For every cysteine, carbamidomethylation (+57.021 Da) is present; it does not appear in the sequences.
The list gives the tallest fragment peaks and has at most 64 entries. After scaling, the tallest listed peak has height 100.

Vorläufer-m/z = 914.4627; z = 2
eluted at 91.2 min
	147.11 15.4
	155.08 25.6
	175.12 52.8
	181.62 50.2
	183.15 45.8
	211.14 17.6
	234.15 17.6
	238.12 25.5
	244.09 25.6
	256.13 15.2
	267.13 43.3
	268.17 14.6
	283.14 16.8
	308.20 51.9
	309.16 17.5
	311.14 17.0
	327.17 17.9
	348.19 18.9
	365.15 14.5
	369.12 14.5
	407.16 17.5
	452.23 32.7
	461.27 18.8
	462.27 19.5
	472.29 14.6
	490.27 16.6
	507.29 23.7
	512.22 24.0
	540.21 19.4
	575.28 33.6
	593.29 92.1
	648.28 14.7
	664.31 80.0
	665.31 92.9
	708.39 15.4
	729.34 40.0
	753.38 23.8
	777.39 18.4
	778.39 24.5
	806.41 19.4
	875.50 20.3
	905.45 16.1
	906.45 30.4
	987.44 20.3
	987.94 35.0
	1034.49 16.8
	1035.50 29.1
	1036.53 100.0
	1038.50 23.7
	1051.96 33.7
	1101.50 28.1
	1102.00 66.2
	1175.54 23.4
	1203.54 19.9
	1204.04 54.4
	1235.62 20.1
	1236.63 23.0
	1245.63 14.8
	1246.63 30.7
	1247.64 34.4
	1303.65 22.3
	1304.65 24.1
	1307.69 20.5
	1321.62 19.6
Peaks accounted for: 267.13 -> y2 +TF; 593.29 -> y6; 1321.62 -> y14; 507.29 -> b5; 875.50 -> b9; 1235.62 -> b13; 575.28 -> y6-H2O; 490.27 -> b5-NH3; 905.45 -> p-H2O++; 1236.63 -> b13 13C
Ranking:
#1 QAPPLPTGLSASDPGTATF, probability 60%
#2 something else, probability 40%

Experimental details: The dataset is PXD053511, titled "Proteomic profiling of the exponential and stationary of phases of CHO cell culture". The origin of the sample is Cricetulus griseus. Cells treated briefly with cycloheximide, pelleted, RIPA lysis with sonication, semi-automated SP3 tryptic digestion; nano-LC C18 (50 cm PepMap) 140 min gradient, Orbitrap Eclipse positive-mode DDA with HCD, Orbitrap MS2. The sample: strain: CHO-K1GS (non-antibody producing); material: cell pellet; medium: CD FortiCHO with 4 mM L-glutamine; treatment: cycloheximide before harvest; dose: 100 µg/ml for 5 min; time: 96 h (exponential phase). Proteolytic enzyme: trypsin. Instrument: Orbitrap Eclipse; fragmentation: HCD.